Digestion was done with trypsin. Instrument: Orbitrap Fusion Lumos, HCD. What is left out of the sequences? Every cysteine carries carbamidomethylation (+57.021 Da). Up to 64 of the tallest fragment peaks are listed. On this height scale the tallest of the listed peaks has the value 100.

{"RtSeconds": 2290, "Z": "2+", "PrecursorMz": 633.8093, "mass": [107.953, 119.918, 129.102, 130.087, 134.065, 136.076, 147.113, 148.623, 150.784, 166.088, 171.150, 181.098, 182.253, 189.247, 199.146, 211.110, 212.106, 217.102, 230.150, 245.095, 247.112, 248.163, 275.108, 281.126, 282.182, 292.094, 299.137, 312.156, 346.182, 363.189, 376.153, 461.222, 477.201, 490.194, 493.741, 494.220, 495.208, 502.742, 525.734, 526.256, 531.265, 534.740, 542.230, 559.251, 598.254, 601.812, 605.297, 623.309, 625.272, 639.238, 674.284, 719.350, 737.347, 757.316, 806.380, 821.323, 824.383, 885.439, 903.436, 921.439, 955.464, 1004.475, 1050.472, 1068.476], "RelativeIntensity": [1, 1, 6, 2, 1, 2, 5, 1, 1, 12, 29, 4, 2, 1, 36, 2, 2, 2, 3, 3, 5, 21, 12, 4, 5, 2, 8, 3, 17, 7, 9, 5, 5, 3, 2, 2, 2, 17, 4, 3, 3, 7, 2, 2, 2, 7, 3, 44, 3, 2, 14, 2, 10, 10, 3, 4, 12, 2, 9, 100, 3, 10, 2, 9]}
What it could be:
  VVM[Oxidation]PSNPYDTK - almost certain, 99%
Mass error: +6.2 ppm; Matched intensity: 85%; Bond coverage: 9 of 10; Order not fixed by the main ion series: none
Peak labels:
129.102	y1-18
130.087	y1-17
136.076	imm. Y
147.113	y1
171.150	a2
199.146	b2
212.106	internal NP
217.102	internal M[Oxidation]P-28
230.150	y2-18
245.095	internal M[Oxidation]P
247.112	internal VM[Oxidation]
248.163	y2
281.126	internal PSN-18
282.182	b3-64
299.137	internal PSN
312.156	y5^2
346.182	b3
363.189	y3
376.153	internal PYD
461.222	y8^2
477.201	internal PYDT
490.194	internal NPYD
502.742	y9-64^2
525.734	y9-18^2
526.256	y4
534.740	y9^2
559.251	internal PSNPY
601.812	precursor-64^2
605.297	y5-18
623.309	y5
674.284	internal PSNPYD
737.347	y6
806.380	y7-18
824.383	y7
903.436	y8-18
921.439	y8
955.464	b9-64
1004.475	y9-64
1050.472	y9-18
1068.476	y9